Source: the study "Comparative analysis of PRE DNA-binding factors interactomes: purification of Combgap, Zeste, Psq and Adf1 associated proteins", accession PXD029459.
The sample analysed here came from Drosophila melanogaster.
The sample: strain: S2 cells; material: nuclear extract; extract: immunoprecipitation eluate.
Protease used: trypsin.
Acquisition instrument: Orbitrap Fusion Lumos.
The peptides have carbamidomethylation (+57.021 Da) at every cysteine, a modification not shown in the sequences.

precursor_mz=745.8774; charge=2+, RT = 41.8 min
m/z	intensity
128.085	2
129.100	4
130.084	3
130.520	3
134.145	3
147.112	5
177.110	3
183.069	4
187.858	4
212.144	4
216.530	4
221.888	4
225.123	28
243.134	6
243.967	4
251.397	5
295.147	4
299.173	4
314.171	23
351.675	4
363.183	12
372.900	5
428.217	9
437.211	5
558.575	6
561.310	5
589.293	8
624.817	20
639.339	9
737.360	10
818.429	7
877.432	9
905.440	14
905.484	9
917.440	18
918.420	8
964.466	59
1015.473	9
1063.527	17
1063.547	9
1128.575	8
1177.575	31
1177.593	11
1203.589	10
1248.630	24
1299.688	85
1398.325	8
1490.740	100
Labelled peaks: 129.100 [y1-H2O], 130.084 [y1-NH3], 147.112 [y1], 225.123 [b2-H2O], 243.134 [b2], 299.173 [internal IAN], 314.171 [b3], 363.183 [y3], 428.217 [b4], 589.293 [y10(2+)], 624.817 [y11(2+)], 639.339 [y5], 737.360 [precursor-NH3(2+)], 877.432 [y7], 964.466 [y8], 1015.473 [b9], 1063.547 [y9], 1128.575 [b10], 1177.593 [y10], 1248.630 [y11], 1490.740 [precursor]
Sequence: [+42.0106]-SIANVSTHYISEK (confident)
Theoretical neutral mass: 1489.7413 Da
Bonds covered: 9 of 12
Precursor neutral mass: 1489.740 Da
Order not shown by the fragments: S1-I2, T7-H8, S11-E12